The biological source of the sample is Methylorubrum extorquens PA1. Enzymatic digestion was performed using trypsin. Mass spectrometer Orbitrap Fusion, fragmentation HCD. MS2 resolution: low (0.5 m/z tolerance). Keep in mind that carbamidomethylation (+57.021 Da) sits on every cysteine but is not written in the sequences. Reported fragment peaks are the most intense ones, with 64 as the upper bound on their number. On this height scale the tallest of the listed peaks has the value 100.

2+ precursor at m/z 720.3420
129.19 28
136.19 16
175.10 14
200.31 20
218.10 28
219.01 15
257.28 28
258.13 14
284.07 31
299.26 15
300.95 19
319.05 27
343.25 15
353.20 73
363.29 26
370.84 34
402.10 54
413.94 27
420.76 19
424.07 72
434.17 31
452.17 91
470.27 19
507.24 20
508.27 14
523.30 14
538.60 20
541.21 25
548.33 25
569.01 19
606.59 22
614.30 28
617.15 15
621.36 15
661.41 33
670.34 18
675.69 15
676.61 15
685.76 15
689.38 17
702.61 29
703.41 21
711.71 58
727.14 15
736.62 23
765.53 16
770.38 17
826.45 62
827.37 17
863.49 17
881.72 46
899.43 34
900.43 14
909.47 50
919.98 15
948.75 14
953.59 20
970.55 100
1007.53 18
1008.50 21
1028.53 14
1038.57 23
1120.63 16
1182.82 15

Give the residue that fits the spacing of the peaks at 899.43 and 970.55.
The difference is 71.12, which corresponds to alanine (A), residue mass 71.04.

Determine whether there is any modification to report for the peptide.
Yes, record cyclisation to pyroglutamate on the N-terminus.

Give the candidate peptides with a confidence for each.
1) (pyro)-QTASVAERPDPSQA 99%

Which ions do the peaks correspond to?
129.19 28 unknown
136.19 16 unknown
175.10 14 unknown
200.31 20 unknown
218.10 28 y2+
219.01 15 unknown
257.28 28 unknown
258.13 14 unknown
284.07 31 b3+
299.26 15 unknown
300.95 19 unknown
319.05 27 unknown
343.25 15 a4+
353.20 73 b4-H2O+
363.29 26 unknown
370.84 34 unknown
402.10 54 y4+
413.94 27 unknown
420.76 19 unknown
424.07 72 unknown
434.17 31 unknown
452.17 91 b5-H2O+
470.27 19 b5+
507.24 20 unknown
508.27 14 unknown
523.30 14 b6-H2O+
538.60 20 unknown
541.21 25 b6+
548.33 25 unknown
569.01 19 unknown
606.59 22 unknown
614.30 28 y6+
617.15 15 unknown
621.36 15 unknown
661.41 33 unknown
670.34 18 b7+
675.69 15 unknown
676.61 15 unknown
685.76 15 unknown
689.38 17 unknown
702.61 29 unknown
703.41 21 unknown
711.71 58 precursor-H2O++
727.14 15 unknown
736.62 23 unknown
765.53 16 unknown
770.38 17 y7+
826.45 62 b8+
827.37 17 b8+ isotope
863.49 17 unknown
881.72 46 unknown
899.43 34 y8+
900.43 14 y8+ isotope
909.47 50 unknown
919.98 15 unknown
948.75 14 unknown
953.59 20 unknown
970.55 100 y9+
1007.53 18 unknown
1008.50 21 unknown
1028.53 14 unknown
1038.57 23 b10+
1120.63 16 unknown
1182.82 15 unknown

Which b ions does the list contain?
b3, b5, b6, b7, b8 and b10.

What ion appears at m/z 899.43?
m/z 899.43 is due to y8+, that is, the last 8 residues (ERPDPSQA), charge 1+.

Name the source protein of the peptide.
N5-carboxyaminoimidazole ribonucleotide mutase (purE, A0A2N9AT94), residues 157 to 170.